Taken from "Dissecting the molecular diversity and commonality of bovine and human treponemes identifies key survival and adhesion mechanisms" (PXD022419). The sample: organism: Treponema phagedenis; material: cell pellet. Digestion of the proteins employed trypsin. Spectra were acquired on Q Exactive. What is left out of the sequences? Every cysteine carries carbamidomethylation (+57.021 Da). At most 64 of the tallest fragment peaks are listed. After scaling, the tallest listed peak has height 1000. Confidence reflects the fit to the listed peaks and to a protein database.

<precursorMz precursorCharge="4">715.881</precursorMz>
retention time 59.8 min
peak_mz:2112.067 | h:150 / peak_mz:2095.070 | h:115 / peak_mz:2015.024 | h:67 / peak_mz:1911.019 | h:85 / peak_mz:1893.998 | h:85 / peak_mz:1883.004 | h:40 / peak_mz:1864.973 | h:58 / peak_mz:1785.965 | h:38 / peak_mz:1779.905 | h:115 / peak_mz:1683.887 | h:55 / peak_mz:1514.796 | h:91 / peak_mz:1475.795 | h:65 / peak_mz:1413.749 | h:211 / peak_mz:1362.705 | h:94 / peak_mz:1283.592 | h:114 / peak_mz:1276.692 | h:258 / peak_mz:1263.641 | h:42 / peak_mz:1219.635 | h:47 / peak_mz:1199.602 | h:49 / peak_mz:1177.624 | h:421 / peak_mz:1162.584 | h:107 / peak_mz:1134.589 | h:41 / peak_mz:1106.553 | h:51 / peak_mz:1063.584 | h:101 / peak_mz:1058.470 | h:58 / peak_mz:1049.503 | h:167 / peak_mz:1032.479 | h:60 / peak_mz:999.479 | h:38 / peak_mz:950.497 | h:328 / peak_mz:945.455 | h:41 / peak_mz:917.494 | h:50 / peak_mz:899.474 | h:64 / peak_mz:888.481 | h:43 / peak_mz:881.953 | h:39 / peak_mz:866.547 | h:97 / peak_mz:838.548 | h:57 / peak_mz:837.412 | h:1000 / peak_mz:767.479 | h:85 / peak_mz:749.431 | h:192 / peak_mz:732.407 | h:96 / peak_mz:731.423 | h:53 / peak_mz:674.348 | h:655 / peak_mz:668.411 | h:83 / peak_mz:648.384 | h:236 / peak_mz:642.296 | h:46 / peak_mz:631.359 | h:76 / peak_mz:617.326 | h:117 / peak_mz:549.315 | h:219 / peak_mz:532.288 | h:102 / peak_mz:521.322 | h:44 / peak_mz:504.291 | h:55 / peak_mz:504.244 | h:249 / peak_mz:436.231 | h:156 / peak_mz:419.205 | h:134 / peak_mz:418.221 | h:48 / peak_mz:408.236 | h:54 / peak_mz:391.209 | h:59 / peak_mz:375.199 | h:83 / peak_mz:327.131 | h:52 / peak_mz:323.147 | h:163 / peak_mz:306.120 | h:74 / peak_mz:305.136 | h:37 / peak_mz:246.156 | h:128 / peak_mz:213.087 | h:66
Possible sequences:
  QGHIIVTPDNGTLTHVNLLYGVE[Methyl]EAR, probability 40%
Measured neutral mass: 2859.495 Da
Ion assignments:
- 213.087: int(PD)
- 246.156: y2
- 305.136: b3-H2O
- 306.120: b3-NH3
- 323.147: b3
- 327.131: int(PDN)
- 375.199: y3
- 408.236: a4
- 418.221: b4-H2O
- 436.231: b4
- 521.322: a5
- 549.315: b5
- 617.326: y5
- 631.359: b6-NH3
- 648.384: b6
- 674.348: y6
- 731.423: b7-H2O
- 732.407: b7-NH3
- 749.431: b7
- 837.412: y7
- 899.474: b17(2+)
- 950.497: y8
- 1063.584: y9
- 1177.624: y10
- 1276.692: y11
- 1413.749: y12
- 1514.796: y13
- 1683.887: b16
- 1779.905: b17-H2O
- 1785.965: y16
- 1893.998: b18-NH3
- 1911.019: b18
- 2015.024: y18
- 2112.067: y19